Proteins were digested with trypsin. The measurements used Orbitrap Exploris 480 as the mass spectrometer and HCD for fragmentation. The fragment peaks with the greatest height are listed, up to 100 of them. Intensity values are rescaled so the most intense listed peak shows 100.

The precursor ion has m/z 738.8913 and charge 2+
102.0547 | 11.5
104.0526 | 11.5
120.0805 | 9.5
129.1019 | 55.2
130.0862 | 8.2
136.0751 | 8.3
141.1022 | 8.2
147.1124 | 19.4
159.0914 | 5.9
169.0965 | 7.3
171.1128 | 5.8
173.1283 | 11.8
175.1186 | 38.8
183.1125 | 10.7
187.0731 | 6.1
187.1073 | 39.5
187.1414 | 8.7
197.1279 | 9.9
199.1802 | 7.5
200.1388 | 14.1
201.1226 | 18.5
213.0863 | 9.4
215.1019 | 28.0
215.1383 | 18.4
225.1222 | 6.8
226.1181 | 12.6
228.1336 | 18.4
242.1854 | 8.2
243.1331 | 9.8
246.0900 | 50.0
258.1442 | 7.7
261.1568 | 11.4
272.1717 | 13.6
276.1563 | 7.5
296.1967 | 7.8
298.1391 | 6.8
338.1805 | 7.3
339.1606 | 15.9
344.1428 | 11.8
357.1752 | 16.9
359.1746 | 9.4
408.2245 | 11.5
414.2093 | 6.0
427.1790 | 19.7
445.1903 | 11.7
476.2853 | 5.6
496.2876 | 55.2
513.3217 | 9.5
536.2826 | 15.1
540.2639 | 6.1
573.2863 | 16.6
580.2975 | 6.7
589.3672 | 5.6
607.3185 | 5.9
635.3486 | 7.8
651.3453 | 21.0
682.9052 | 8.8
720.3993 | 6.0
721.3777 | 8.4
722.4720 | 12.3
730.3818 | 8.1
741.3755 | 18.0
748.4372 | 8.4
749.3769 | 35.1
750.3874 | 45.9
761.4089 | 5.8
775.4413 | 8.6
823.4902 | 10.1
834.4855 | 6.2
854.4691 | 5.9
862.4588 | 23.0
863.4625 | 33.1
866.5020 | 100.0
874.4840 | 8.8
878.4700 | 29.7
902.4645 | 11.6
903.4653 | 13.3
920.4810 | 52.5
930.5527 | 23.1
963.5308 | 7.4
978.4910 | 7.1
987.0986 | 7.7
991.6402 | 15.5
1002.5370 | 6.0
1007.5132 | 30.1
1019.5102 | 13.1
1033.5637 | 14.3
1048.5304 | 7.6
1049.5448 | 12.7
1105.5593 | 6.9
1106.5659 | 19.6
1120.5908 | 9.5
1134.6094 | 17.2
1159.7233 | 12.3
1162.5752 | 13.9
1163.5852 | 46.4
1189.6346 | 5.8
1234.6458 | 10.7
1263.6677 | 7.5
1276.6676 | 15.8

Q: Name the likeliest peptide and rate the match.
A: ELNLEQVAEIYR
Probability correct: 99%
Other possibilities: none

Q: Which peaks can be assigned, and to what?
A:
| m/z | ion |
|---|---|
| 175.1186 | y1 |
| 338.1805 | y2 |
| 651.3453 | y5 |
| 878.4700 | y7 |
| 1007.5132 | y8 |
| 1120.5908 | y9 |
| 1234.6458 | y10 |
| 243.1331 | b2 |
| 357.1752 | b3 |
| 225.1222 | b2-H2O |
| 339.1606 | b3-H2O |
| 102.0547 | a1 |
| 215.1383 | a2 |
| 136.0751 | Y immonium |
Apparently also in the isolation window: VTIGGWIGESTTVR [z=2] - b2 201.1226, y7 749.3769, y8 862.4588, y10 1105.5593, y11 1162.5752